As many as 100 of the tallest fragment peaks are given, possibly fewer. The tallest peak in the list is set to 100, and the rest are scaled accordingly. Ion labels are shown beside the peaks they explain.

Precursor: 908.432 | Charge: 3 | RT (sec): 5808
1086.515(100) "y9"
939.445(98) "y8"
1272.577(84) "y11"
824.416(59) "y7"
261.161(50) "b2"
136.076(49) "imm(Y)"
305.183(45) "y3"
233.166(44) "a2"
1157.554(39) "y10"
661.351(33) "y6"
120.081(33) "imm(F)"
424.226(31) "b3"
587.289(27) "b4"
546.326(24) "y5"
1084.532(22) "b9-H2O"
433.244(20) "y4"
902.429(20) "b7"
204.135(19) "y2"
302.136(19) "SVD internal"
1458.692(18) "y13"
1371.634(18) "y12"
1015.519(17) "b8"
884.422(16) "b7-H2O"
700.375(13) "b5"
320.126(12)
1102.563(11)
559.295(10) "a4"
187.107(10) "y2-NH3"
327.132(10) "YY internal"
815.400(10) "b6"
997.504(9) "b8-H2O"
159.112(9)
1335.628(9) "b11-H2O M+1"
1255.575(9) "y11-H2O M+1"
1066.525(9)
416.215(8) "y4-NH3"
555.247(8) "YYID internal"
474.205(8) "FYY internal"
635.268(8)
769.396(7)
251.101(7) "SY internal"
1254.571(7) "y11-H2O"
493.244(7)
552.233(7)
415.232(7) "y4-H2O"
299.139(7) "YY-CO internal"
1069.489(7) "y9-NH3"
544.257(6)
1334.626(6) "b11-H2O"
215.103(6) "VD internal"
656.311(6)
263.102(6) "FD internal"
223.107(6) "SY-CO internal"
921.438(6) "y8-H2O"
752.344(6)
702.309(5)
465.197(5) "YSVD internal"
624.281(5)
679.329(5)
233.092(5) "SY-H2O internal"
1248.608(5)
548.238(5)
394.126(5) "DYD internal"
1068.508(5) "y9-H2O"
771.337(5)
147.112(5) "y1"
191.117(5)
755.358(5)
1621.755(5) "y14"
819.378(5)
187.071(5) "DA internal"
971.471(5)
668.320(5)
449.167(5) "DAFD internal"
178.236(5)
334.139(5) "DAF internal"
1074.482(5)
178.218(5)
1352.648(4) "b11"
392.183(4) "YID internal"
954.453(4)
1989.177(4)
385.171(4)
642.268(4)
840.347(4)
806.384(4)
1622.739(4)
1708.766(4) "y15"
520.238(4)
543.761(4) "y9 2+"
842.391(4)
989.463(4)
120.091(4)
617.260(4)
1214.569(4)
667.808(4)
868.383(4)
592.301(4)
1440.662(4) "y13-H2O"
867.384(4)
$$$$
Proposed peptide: IFYYIDSLSYSVDAFDYDLQTGK
Certainty: very strong, 99%
Alternatives: none in contention
Mods: none; Molecular formula: C128H179N25O41; Monoisotopic mass: 2722.2690 Da; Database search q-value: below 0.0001; Order taken from the database: I1-F2

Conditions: Enzyme used for proteolysis: trypsin. The fragmentation method was HCD, and the measurements were made on Orbitrap Fusion Lumos.